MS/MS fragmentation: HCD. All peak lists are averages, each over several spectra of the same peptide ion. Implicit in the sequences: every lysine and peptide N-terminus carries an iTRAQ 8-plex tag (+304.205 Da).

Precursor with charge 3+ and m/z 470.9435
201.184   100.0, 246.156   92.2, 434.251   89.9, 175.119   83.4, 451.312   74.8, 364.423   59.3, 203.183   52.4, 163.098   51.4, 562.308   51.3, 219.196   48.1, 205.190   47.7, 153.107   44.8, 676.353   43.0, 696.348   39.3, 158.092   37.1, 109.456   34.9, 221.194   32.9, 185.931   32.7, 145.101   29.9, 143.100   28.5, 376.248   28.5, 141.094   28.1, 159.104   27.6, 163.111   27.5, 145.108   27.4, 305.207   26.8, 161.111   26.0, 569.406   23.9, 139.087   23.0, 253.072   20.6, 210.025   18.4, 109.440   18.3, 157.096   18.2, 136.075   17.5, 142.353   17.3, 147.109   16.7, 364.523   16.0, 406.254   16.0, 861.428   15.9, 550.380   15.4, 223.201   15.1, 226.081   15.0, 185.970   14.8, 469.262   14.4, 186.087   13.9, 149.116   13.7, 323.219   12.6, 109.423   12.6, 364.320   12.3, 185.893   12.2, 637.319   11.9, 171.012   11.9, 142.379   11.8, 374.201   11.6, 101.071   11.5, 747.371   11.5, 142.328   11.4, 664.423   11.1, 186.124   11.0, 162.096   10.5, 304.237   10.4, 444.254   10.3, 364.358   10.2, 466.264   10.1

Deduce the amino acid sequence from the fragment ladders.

Given a precursor m/z of 470.9435 and a charge of 3+, the neutral mass equals 1409.809 Da.

The y series goes from the C-terminus, and its starting value is water plus a proton (19.018):
y1 451.312: +432.294 = K(+304.21)
y2 550.380: +99.068 = V
y3 664.423: +114.043 = N
The whole peptide (MH+) lies 746.39 above the last y ion, matching a gap that this step does not resolve

b series, read from the N-terminus, beginning at a proton (1.007):
b1 434.251: +433.244 = E with the terminal +304.21
b2 562.308: +128.057 = Q
b3 676.353: +114.045 = N
b5 861.428: +185.075 = a gap that could be A + N, or G + Q
MH+ minus water minus the last b ion: 531.38 = a gap that could be K(+304.21) + V

Joining the ladders at b 676.353 and y 664.423: 71.05 = A

The peptide comes out as EQNANVK, calculated mass 1409.809 Da.

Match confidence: 0.99
Peak labels: 451.312 -> y1, 550.380 -> y2, 664.423 -> y3, 434.251 -> b1, 562.308 -> b2, 676.353 -> b3, 861.428 -> b5, 406.254 -> a1, 101.071 -> immonium Q, 305.207 -> whole tag